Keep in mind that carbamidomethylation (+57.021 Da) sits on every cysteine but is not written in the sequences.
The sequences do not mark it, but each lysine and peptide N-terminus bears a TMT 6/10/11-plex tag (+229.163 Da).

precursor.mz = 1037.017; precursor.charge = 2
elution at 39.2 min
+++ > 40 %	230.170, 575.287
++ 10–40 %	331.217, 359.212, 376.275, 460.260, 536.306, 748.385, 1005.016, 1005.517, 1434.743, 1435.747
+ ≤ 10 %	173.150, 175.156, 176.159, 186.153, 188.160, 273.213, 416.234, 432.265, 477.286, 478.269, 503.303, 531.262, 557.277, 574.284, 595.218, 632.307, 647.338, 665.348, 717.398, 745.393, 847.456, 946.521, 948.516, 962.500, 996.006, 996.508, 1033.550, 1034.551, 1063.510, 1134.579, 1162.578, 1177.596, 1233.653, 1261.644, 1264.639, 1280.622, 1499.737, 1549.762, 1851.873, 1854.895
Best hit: ETN[+0.9840]GLSGSSVVM[+15.9949]ECK
Match confidence: 99%
Mods: deamidation on N3 and oxidation on M12; Chemical formula: C79[13C]8H147N19[15N]2O32S2; Monoisotopic mass: 2072.0172 Da; Matched intensity: 86%; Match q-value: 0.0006; Source protein: Titin (Ttn, A2ASS6); Neutral mass: 2072.019 Da; Residues the ladder does not order: S6-S9
Identified fragments:
230.170  intact tag
331.217  a1
359.212  b1
376.275  y1
432.265  a2
460.260  b2
536.306  y2
557.277  b3-H2O
575.287  b3
632.307  b4
647.338  y3-H2O
665.348  y3
717.398  a5
745.393  b5
748.385  y4-CH4SO
847.456  y5-CH4SO
946.521  y6-CH4SO
1005.016  precursor-CH4SO^2
1005.517  precursor-CH4SO^2 M+1
1033.550  y7-CH4SO
1034.551  y7-CH4SO M+1
1063.510  b9
1134.579  a10
1162.578  b10
1233.653  a11
1261.644  b11
1264.639  y10-CH4SO
1434.743  y12-CH4SO
1435.747  y12-CH4SO M+1
1549.762  y13-CH4SO

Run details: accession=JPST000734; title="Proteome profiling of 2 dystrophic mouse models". Sample organism: Mus musculus. Sample conditions: strain: C57BL/6 background; material: tibialis anterior muscle; health: mixed: healthy and Duchenne muscular dystrophy models; time: 16 weeks of age; multiplexed genotypes: wild type, mdx, mdx52 (3 mice each); fraction: IEF fraction 10. The peptides result from digestion with trypsin. Mass spectrometer Q Exactive, fragmentation HCD.